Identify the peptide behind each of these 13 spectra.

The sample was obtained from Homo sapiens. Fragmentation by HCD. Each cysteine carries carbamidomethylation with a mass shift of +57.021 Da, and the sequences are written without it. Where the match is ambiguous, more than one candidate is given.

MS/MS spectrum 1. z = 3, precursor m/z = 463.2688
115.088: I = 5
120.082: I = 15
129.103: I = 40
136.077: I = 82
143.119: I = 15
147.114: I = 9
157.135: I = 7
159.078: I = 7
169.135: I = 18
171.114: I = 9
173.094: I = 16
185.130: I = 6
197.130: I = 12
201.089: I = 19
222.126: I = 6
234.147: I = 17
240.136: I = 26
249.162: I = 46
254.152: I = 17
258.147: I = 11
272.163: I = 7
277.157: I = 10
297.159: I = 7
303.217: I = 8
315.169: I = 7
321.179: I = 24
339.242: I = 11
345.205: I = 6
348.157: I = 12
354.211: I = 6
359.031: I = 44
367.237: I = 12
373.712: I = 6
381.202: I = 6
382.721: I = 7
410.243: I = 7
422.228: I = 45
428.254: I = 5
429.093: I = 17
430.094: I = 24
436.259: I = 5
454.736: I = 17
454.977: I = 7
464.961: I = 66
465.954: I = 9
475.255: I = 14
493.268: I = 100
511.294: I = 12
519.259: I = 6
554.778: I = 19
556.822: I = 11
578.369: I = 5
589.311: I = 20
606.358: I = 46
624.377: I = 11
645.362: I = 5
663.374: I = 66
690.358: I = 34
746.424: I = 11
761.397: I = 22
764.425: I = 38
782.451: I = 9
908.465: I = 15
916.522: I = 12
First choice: Q(+0.98)KPVGLTGLATSSK
Confidence: almost certain
Also possible: none
Cleavages seen: 11 of 13 | Species: Homo sapiens | Order taken from the database: Q1-K2, V4-G5
Annotated peaks: 493.27 -> y5; 663.37 -> y7; 422.23 -> y4; 129.10 -> y1-H2O; 764.43 -> y8; 240.14 -> b2-H2O; 321.18 -> y3; 169.14 -> int. PV-CO; 234.15 -> y2; 254.15 -> int. PVG; 173.09 -> int. AT; 143.12 -> int. GL-CO; 475.26 -> y5-H2O; 367.24 -> int. PVGL; 511.29 -> b5; 916.52 -> y10-H2O; 197.13 -> int. PV; 258.15 -> b2; 624.38 -> b6; 556.82 -> y12-H2O(2+); 782.45 -> b8; 147.11 -> y1; 171.11 -> int. GL; 159.08 -> int. TG; 272.16 -> int. GLT; 382.72 -> b8-H2O(2+); 157.14 -> int. LA-CO; 185.13 -> int. LA; 373.71 -> y8-H2O(2+); 345.21 -> y11(3+); 354.21 -> b7-H2O(2+); 436.26 -> b4-H2O; 645.36 -> y7-H2O

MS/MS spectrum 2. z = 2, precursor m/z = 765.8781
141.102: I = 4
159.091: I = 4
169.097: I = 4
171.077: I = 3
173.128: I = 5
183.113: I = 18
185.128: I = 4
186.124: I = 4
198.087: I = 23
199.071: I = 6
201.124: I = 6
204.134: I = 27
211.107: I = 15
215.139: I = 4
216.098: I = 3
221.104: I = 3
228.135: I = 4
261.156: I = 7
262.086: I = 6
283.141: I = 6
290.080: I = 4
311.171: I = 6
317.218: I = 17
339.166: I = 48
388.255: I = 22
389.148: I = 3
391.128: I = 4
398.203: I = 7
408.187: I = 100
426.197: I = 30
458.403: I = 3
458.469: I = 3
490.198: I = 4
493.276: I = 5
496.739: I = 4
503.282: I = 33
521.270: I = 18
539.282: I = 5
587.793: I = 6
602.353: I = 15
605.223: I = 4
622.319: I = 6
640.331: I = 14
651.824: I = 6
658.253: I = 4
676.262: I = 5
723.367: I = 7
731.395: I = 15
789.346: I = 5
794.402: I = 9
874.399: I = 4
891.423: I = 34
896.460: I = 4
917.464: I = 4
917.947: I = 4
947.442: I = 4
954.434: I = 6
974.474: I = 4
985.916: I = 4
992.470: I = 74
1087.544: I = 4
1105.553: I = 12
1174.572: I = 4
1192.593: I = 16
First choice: (-17.03)-QVQSLTCEVDALKG
Confidence: almost certain
Also possible: none
Cleavages seen: 11 of 13 | Species: Homo sapiens | Order taken from the database: Q1-V2, K13-G14
Annotated peaks: 408.19 -> b4-H2O; 992.47 -> y9; 339.17 -> b3; 891.42 -> y8; 503.28 -> y5; 426.20 -> b4; 204.13 -> y2; 198.09 -> int. QS-H2O; 388.26 -> y4; 521.27 -> b5-H2O; 183.11 -> a2; 317.22 -> y3; 1192.59 -> y11; 731.40 -> y7; 211.11 -> b2; 602.35 -> y6; 640.33 -> b6; 1105.55 -> y10; 398.20 -> a4; 262.09 -> int. TC; 622.32 -> b6-H2O; 587.79 -> y11-H2O(2+); 311.17 -> a3; 651.82 -> y12-H2O(2+); 201.12 -> int. SL; 173.13 -> int. SL-CO; 539.28 -> b5; 496.74 -> y9(2+); 490.20 -> int. TCEV; 874.40 -> y8-NH3; 290.08 -> int. CE; 215.14 -> int. LT; 391.13 -> int. TCE; 228.14 -> int. VQ; 186.12 -> y2-H2O; 1087.54 -> y10-H2O; 185.13 -> int. AL; 1174.57 -> y11-H2O; 389.15 -> int. CEV; 216.10 -> int. QS

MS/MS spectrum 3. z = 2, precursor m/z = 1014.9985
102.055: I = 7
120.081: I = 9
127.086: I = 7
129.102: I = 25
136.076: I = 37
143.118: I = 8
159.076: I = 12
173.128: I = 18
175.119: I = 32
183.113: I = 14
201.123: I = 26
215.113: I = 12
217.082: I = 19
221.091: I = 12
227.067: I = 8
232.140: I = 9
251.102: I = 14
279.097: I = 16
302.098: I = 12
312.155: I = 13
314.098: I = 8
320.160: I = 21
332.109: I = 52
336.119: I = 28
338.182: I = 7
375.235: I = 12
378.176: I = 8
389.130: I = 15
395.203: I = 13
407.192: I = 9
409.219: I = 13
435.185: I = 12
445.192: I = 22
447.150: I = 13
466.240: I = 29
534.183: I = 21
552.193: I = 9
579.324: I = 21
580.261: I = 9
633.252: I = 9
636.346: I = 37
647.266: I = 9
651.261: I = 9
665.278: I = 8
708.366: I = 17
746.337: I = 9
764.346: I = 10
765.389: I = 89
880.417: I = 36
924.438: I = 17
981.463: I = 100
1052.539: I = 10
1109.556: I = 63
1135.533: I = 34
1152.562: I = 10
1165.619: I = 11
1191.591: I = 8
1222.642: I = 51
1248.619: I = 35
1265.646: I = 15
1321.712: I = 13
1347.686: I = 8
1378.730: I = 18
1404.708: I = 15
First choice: LSEDYGVLK(+43.01)TDEGIAYRG
Confidence: almost certain
Also possible: none
Cleavages seen: 13 of 17 | Species: Homo sapiens | Order taken from the database: L1-S2, E3-D4, Y5-G6, R17-G18
Annotated peaks: 981.46 -> y9; 765.39 -> y7; 332.11 -> int. SED; 636.35 -> y6; 136.08 -> imm Y; 880.42 -> y8; 1248.62 -> y11-NH3; 1135.53 -> y10-NH3; 466.24 -> y4; 336.12 -> int. DYG; 201.12 -> b2; 445.19 -> b4; 320.16 -> int. YGV; 579.32 -> y5; 217.08 -> int. SE; 173.13 -> a2; 279.10 -> int. DY; 1404.71 -> y13-NH3; 1265.65 -> y11; 183.11 -> b2-H2O; 251.10 -> int. DY-CO; 395.20 -> y3; 312.16 -> b3-H2O; 215.11 -> y2-NH3; 302.10 -> int. DEG; 221.09 -> int. YG; 435.19 -> int. DYGV; 1152.56 -> y10; 764.35 -> b7; 647.27 -> b6-H2O; 746.34 -> b7-H2O; 232.14 -> y2; 1347.69 -> y12-NH3; 378.18 -> y3-NH3; 665.28 -> b6; 314.10 -> int. SED-H2O; 102.06 -> imm E

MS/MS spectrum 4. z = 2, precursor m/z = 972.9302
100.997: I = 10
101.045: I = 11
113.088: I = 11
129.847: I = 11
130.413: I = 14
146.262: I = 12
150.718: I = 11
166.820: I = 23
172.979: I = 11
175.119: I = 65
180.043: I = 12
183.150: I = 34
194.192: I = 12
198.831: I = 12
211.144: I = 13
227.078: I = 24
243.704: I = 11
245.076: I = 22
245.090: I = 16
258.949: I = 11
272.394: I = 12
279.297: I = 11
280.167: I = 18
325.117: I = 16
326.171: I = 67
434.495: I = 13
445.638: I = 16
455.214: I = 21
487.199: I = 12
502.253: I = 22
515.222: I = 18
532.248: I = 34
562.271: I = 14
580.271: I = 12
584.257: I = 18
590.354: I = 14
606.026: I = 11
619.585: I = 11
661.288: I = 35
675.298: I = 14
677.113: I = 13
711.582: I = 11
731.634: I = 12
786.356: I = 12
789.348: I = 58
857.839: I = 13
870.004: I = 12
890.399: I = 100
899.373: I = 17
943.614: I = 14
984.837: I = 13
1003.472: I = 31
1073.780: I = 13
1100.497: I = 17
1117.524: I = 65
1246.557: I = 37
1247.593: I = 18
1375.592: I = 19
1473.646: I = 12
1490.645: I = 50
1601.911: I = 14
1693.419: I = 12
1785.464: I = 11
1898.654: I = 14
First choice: (+43.01)-NSPLDEENLTQENQDR
Confidence: almost certain
Also possible: none
Cleavages seen: 11 of 15 | Species: Homo sapiens | Order taken from the database: N1-S2, P3-L4, N13-D15
Annotated peaks: 890.40 -> y7; 326.17 -> int. PLD; 1117.52 -> y9; 175.12 -> y1; 789.35 -> y6; 1490.65 -> y12; 1246.56 -> y10; 661.29 -> y5; 532.25 -> y4; 183.15 -> int. PL-CO; 1003.47 -> y8; 227.08 -> b2-H2O; 502.25 -> y8(2+); 245.08 -> int. DE; 455.21 -> int. PLDE; 1375.59 -> y11; 584.26 -> int. PLDEE; 515.22 -> y4-NH3; 1100.50 -> y9-NH3; 245.09 -> b2; 325.12 -> b3-NH3; 211.14 -> int. PL

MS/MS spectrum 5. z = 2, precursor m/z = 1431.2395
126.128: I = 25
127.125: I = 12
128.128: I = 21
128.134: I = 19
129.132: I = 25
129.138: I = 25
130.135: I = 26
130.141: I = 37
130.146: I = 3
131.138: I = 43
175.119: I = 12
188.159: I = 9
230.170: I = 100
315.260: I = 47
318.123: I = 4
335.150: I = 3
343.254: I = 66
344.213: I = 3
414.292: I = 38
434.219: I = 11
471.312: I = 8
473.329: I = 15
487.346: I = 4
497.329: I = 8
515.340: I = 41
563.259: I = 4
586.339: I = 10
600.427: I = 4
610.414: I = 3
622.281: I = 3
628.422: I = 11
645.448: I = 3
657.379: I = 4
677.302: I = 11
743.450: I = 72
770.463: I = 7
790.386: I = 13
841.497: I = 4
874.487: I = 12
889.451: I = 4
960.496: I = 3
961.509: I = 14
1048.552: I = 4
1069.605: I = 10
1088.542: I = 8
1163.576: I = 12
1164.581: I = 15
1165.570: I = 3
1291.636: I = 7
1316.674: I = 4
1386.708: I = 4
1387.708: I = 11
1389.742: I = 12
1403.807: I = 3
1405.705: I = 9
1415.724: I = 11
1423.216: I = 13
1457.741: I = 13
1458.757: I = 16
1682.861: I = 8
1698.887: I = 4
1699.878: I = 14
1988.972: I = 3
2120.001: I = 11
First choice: TKIATLDMSSDQIAANLQAVINEVCR
Confidence: highly likely
Also possible: none
Cleavages seen: 17 of 25 | Species: Homo sapiens | Order taken from the database: T1-K2, I3-M8, A15-L17
Annotated peaks: 1458.76 -> y13 iso1; 1164.58 -> b11 iso1; 961.51 -> b9; 790.39 -> y6; 1457.74 -> y13; 874.49 -> b8; 1163.58 -> b11; 175.12 -> y1; 677.30 -> y5; 434.22 -> y3; 1088.54 -> y9; 1291.64 -> b12; 1698.89 -> y15; 1386.71 -> y12; 1316.67 -> y24(2+); 1048.55 -> b10; 563.26 -> y4; 889.45 -> y7; 318.12 -> y2-NH3; 335.15 -> y2; 960.50 -> y8; 1165.57 -> y21-NH3(2+)

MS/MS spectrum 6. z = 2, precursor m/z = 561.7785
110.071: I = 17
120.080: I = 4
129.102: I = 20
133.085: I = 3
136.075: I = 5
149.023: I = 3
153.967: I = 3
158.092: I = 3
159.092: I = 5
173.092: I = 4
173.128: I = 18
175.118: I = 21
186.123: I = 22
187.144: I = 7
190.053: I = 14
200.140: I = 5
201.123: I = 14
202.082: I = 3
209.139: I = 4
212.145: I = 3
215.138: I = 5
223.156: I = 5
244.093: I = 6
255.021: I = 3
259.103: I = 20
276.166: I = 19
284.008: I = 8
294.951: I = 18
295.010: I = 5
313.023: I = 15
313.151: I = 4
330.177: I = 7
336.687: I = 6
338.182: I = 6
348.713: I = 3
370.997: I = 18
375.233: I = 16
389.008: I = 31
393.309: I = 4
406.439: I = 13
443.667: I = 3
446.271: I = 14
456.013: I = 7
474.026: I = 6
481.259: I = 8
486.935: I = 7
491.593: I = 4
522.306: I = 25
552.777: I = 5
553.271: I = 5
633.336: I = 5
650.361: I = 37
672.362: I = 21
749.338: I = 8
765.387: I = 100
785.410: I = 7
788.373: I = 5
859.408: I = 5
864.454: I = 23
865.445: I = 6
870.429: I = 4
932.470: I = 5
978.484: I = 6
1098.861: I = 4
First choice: GSNVDQFVTR
Confidence: almost certain
Also possible: none
Cleavages seen: 7 of 9 | Species: Homo sapiens | Order taken from the database: G1-N3
Annotated peaks: 765.39 -> y6; 650.36 -> y5; 522.31 -> y4; 864.45 -> y7; 175.12 -> y1; 259.10 -> b3; 276.17 -> y2; 173.13 -> int. VT-CO; 375.23 -> y3; 201.12 -> int. VT; 244.09 -> int. DQ; 633.34 -> y5-NH3; 552.78 -> precursor-H2O(2+); 120.08 -> imm F; 158.09 -> y1-NH3; 202.08 -> int. SN

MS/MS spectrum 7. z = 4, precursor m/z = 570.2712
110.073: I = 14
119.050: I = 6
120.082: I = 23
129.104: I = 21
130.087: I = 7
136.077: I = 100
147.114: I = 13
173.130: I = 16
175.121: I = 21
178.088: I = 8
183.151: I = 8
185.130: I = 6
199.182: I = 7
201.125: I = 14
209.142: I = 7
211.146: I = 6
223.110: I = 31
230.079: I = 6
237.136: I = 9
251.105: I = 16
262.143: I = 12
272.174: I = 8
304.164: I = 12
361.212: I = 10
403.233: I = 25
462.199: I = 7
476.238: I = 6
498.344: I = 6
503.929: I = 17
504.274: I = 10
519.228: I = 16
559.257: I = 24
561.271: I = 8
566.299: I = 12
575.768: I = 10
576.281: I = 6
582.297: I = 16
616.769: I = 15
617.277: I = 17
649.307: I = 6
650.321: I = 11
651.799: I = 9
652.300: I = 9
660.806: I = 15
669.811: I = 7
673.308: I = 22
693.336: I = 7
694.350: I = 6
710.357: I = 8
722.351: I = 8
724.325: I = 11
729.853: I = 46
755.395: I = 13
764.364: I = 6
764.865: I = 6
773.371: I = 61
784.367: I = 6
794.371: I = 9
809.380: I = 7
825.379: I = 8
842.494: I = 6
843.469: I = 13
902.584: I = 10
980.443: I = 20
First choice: (+42.01)-SGQVRYSLLDHGEGNFDVDK
Confidence: highly likely
Also possible: none
Cleavages seen: 11 of 19 | Species: Homo sapiens | Order taken from the database: S1-Y6, G12-E13, G14-F16
Annotated peaks: 136.08 -> imm Y; 773.37 -> y14(2+); 729.85 -> y13(2+); 223.11 -> int. YS-CO; 559.26 -> y10(2+); 120.08 -> imm F; 673.31 -> y12(2+); 129.10 -> y1-H2O; 980.44 -> y9; 617.28 -> y11(2+) iso1; 251.11 -> int. YS; 173.13 -> int. SL-CO; 616.77 -> y11(2+); 110.07 -> imm H; 201.13 -> int. SL; 147.11 -> y1; 262.14 -> y2; 361.21 -> y3; 794.37 -> y7; 130.09 -> y1-NH3; 764.87 -> y14-NH3(2+); 476.24 -> y4; 764.36 -> y14-H2O(2+)

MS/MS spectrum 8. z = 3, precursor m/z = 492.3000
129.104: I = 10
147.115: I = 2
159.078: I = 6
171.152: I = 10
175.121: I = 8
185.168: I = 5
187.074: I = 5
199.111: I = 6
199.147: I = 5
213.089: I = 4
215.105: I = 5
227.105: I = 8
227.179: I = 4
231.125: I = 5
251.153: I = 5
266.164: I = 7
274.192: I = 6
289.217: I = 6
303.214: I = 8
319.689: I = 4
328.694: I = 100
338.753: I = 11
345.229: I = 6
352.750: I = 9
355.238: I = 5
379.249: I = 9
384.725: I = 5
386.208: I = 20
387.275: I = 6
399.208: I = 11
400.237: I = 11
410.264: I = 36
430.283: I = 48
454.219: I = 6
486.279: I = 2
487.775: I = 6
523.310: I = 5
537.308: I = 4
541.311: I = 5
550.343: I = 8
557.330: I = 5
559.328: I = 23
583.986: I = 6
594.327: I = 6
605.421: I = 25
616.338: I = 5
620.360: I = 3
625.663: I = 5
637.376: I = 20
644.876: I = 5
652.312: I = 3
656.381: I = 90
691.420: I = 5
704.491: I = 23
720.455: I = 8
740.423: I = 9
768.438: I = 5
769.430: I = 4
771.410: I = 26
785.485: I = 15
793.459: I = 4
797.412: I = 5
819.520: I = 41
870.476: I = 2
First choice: KHLLLVDPEGVVR
Confidence: almost certain
Also possible: none
Cleavages seen: 9 of 12 | Order taken from the database: K1-H2, G10-V11
Annotated peaks: 328.69 -> y6(2+); 656.38 -> y6; 430.28 -> y4; 819.52 -> b7; 410.26 -> b7(2+); 771.41 -> y7; 605.42 -> b5; 559.33 -> y5; 704.49 -> b6; 386.21 -> y7(2+); 171.15 -> int. VV-CO; 352.75 -> b6(2+); 379.25 -> b3; 227.11 -> int. PE; 303.21 -> b5(2+); 175.12 -> y1; 266.16 -> b2; 274.19 -> y2; 159.08 -> int. EG-CO; 199.11 -> int. PE-CO; 251.15 -> int. HL; 541.31 -> y5-H2O; 187.07 -> int. EG; 523.31 -> b9(2+); 215.11 -> int. VD; 199.15 -> int. VV; 319.69 -> y6-H2O(2+); 213.09 -> int. DP; 227.18 -> int. LL; 870.48 -> y8

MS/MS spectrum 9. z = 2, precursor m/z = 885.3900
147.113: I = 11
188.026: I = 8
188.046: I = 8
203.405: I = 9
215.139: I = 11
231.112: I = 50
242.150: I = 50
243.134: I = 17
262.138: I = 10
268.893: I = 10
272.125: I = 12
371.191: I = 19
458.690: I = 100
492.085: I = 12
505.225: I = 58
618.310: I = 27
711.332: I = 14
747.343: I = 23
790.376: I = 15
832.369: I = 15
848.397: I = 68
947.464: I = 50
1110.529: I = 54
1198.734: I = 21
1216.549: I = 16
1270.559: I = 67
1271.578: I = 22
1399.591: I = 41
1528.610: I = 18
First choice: GALEECYVTEIDQDK
Confidence: highly likely
Also possible: none
Cleavages seen: 11 of 14 | Species: Homo sapiens | Order taken from the database: G1-L3, D12-Q13
Annotated peaks: 848.40 -> y7; 1270.56 -> y10; 505.23 -> y4; 1110.53 -> y9; 947.46 -> y8; 242.15 -> b3; 1399.59 -> y11; 618.31 -> y5; 747.34 -> y6; 371.19 -> b4; 243.13 -> int. LE; 147.11 -> y1; 215.14 -> int. LE-CO; 262.14 -> y2

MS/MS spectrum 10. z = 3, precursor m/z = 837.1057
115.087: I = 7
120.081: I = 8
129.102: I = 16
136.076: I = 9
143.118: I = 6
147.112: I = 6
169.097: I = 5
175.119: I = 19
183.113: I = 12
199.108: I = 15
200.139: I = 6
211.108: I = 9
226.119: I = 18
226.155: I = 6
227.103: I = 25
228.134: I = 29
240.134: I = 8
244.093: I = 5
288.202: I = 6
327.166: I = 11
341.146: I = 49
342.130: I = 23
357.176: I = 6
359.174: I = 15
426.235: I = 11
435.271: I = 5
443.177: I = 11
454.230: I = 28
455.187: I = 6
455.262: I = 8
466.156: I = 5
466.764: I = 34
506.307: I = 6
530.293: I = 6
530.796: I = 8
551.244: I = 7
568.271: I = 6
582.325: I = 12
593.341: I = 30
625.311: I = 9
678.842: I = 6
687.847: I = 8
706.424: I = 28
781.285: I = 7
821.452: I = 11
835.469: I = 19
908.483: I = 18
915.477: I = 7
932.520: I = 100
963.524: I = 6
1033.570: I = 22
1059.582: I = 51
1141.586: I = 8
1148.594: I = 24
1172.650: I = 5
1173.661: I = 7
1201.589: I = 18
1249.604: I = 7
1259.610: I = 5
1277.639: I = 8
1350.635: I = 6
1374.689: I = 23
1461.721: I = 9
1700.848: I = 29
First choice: INPQDIKPAASPEDTPELSAFLR
Confidence: almost certain
Also possible: none
Cleavages seen: 16 of 22 | Species: Homo sapiens | Order taken from the database: I1-N2, P3-D5, I6-K7, P8-A10
Annotated peaks: 932.52 -> y8; 341.15 -> int. PQD; 466.76 -> y8(2+); 593.34 -> y5; 228.13 -> b2; 1700.85 -> y16; 454.23 -> int. PQDI; 706.42 -> y6; 227.10 -> int. PE; 1148.59 -> y10; 1374.69 -> y12; 342.13 -> int. PED; 1033.57 -> y9; 835.47 -> y7; 175.12 -> y1; 226.12 -> int. PQ; 199.11 -> int. TP; 582.33 -> int. PQDIK; 443.18 -> int. PEDT; 327.17 -> int. PAAS; 1461.72 -> y13; 211.11 -> b2-NH3; 120.08 -> imm F; 687.85 -> y12(2+); 1141.59 -> y21(2+); 1277.64 -> y11; 240.13 -> int. PAA; 551.24 -> b5-NH3; 506.31 -> y4; 678.84 -> y12-H2O(2+); 455.19 -> int. NPQD; 200.14 -> a2; 568.27 -> b5; 226.16 -> int. KP; 357.18 -> int. QDI; 288.20 -> y2; 169.10 -> int. PA; 435.27 -> y3; 244.09 -> int. QD

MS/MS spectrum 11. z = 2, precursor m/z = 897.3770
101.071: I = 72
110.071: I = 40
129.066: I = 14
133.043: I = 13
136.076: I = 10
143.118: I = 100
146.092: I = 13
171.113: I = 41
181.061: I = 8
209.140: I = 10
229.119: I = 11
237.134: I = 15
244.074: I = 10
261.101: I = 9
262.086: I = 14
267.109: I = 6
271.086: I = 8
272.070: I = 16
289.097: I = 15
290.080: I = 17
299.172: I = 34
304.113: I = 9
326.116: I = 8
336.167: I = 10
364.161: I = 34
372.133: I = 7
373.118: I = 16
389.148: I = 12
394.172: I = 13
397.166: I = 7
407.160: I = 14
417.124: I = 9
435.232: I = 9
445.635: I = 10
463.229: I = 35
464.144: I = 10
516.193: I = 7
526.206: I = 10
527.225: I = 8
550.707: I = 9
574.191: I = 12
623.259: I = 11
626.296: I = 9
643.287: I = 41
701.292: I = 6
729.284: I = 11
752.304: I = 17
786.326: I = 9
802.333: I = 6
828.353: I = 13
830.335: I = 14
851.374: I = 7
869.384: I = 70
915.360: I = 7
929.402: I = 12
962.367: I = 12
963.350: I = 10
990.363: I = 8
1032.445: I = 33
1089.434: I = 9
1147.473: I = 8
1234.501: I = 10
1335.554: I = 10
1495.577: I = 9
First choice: AVQCTSDYPEHVCEV
Confidence: almost certain
Also possible: none
Cleavages seen: 9 of 14 | Species: Homo sapiens | Order taken from the database: A1-V2, P9-E10, H11-V12, C13-V15
Annotated peaks: 143.12 -> a2; 101.07 -> imm Q; 869.38 -> y7; 171.11 -> b2; 643.29 -> y5; 110.07 -> imm H; 463.23 -> int. PEHV; 299.17 -> b3; 364.16 -> int. PEH; 1032.45 -> y8; 752.30 -> int. PEHVCE; 290.08 -> int. CE; 272.07 -> int. CE-H2O; 237.13 -> int. HV; 289.10 -> int. QC; 262.09 -> int. CT; 407.16 -> y3; 133.04 -> imm C(cam); 389.15 -> y3-H2O; 623.26 -> int. PEHVC; 229.12 -> y2-H2O; 1234.50 -> y10; 209.14 -> int. HV-CO; 244.07 -> int. CT-H2O; 1335.55 -> y11; 526.21 -> int. EHVC; 464.14 -> int. CTSD; 136.08 -> imm Y; 1495.58 -> y12; 261.10 -> int. QC-CO; 304.11 -> int. TSD; 1147.47 -> y9; 527.23 -> int. YPEH; 851.37 -> y7-H2O; 397.17 -> int. HVC; 267.11 -> int. EH

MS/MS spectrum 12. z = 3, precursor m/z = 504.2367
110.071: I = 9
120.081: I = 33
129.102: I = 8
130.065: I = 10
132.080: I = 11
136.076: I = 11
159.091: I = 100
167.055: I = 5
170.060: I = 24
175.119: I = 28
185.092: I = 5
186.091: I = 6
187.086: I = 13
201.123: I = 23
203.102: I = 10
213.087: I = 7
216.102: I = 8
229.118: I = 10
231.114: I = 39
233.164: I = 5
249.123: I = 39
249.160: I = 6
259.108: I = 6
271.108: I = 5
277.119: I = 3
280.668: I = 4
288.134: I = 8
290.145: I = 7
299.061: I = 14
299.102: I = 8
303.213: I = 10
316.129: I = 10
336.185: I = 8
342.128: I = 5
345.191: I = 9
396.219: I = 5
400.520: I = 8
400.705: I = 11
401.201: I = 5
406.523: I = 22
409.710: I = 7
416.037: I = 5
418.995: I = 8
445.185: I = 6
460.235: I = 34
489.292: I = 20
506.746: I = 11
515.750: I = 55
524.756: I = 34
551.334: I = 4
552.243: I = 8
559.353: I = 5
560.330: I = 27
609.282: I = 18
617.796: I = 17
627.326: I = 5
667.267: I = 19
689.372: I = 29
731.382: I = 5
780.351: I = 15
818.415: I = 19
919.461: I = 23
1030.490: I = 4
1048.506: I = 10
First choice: EFWETEEAWKR
Confidence: almost certain
Also possible: none
Cleavages seen: 9 of 10 | Species: Homo sapiens | Order taken from the database: E1-F2
Annotated peaks: 159.09 -> imm W; 515.75 -> y8-H2O(2+); 249.12 -> a2; 524.76 -> y8(2+); 460.24 -> y7(2+); 120.08 -> imm F; 689.37 -> y5; 175.12 -> y1; 560.33 -> y4; 919.46 -> y7; 489.29 -> y3; 818.42 -> y6; 609.28 -> y9-NH3(2+); 617.80 -> y9(2+); 400.71 -> y6-H2O(2+); 316.13 -> int. WE; 1048.51 -> y8; 303.21 -> y2; 345.19 -> y5(2+); 336.19 -> y5-H2O(2+); 288.13 -> int. WE-CO; 409.71 -> y6(2+); 445.19 -> b3-H2O; 259.11 -> b2-H2O; 401.20 -> y6-NH3(2+); 280.67 -> y4(2+); 1030.49 -> y8-H2O; 277.12 -> b2

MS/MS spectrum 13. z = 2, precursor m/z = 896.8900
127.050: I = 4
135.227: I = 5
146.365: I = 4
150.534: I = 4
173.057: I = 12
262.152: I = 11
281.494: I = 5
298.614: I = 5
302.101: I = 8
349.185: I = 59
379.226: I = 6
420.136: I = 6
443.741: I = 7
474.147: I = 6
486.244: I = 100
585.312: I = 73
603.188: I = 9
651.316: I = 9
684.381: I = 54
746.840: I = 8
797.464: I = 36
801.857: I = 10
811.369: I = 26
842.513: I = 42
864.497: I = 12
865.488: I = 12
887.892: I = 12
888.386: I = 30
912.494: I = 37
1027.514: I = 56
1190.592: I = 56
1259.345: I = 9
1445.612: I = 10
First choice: GDEGDEYDDIVVHSSR
Confidence: almost certain
Also possible: none
Cleavages seen: 12 of 15 | Species: Homo sapiens | Order taken from the database: G1-D2, G4-D5, S15-R16
Annotated peaks: 486.24 -> y4; 585.31 -> y5; 349.19 -> y3; 1027.51 -> y9; 1190.59 -> y10; 684.38 -> y6; 912.49 -> y8; 797.46 -> y7; 173.06 -> b2; 887.89 -> precursor-H2O(2+); 262.15 -> y2; 801.86 -> y14-H2O(2+); 651.32 -> y11-H2O(2+); 603.19 -> b6; 302.10 -> b3; 474.15 -> b5